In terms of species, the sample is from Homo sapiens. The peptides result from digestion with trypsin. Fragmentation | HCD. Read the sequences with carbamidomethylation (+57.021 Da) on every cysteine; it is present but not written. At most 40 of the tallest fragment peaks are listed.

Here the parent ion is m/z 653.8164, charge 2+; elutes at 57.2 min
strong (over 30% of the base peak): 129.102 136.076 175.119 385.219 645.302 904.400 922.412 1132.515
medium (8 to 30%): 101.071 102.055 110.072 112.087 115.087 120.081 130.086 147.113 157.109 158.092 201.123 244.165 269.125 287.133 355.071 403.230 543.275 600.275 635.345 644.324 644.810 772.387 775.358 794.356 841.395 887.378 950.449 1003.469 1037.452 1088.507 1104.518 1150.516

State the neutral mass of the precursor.
(m/z − 1.00728) × 2 = 1305.618 Da.

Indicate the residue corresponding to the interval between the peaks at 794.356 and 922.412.
The match is glutamine (Q): gap 128.056, residue mass 128.059.

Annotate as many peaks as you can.
| m/z | ion |
|---|---|
| 101.071 | Imm-Q |
| 102.055 | Imm-E |
| 112.087 | Imm-R-NH3 |
| 157.109 | y1-H2O |
| 158.092 | y1-NH3 |
| 175.119 | y1 |
| 287.133 | y2-NH3 |
| 385.219 | b3 |
| 403.230 | y3 |
| 644.324 | b5 |
| 644.810 | parent-H2O++ |
| 645.302 | parent-NH3++ |
| 775.358 | b6 |
| 794.356 | y6 |
| 887.378 | b7-NH3 |
| 904.400 | b7 |
| 922.412 | y7 |
| 1003.469 | b8 |
| 1104.518 | a9 |
| 1132.515 | b9 |
| 1150.516 | y9 |

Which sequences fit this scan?
RLDQMMEVER
Chance of being right: 0.99